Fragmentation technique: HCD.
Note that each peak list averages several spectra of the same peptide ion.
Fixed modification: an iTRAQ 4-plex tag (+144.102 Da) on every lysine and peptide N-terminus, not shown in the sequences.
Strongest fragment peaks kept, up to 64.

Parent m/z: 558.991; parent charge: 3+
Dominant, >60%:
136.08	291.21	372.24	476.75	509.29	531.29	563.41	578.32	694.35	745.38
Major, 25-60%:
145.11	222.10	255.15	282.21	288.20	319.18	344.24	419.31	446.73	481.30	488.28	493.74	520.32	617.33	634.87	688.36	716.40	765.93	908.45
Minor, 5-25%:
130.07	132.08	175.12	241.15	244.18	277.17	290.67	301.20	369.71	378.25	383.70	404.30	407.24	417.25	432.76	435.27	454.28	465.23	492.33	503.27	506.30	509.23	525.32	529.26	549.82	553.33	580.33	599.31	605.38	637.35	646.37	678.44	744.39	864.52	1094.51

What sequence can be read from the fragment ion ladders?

With m/z 558.991 and charge 3+, the precursor has a neutral mass of 1673.951 Da.

We read the y series from the C-terminus, starting from water plus a proton (19.018):
y1 291.21: +272.19 = K(+144.10)
y2 563.41: +272.20 = K(+144.10)
y3 678.44: +115.03 = D
y4 864.52: +186.08 = W
MH+ exceeds the last y ion by 810.44, corresponding to a gap (residues unknown)

b series | from N-terminus | start H+ (1.007):
b1 244.18: +243.17 = V with the terminal +144.10
b2 407.24: +163.06 = Y
b3 520.32: +113.08 = L/I

Between the cleavages of b 520.32 and y 864.52, by the precursor mass: 291.13 = a mass that would fit Q + Y

From these steps alone: VYL[gap 291.13]WDKK. Mass does not tell L from I, so L stands for either.

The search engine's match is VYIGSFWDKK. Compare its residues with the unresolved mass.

GSF accounts for the 291.13 gap (calc. 291.122).
Calculated mass 1673.951 Da; observed 1673.951 Da.

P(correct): 99%
Labelled peaks:
* 136.08 = immonium Y
* 145.11 = intact tag
* 244.18 = b1
* 282.21 = y2++
* 291.21 = y1
* 407.24 = b2
* 432.76 = y4++
* 492.33 = a3
* 506.30 = y5++
* 520.32 = b3
* 549.82 = y6++
* 563.41 = y2
* 578.32 = y7++
* 634.87 = y8++
* 646.37 = b5-H2O
* 678.44 = y3
* 716.40 = y9++
* 864.52 = y4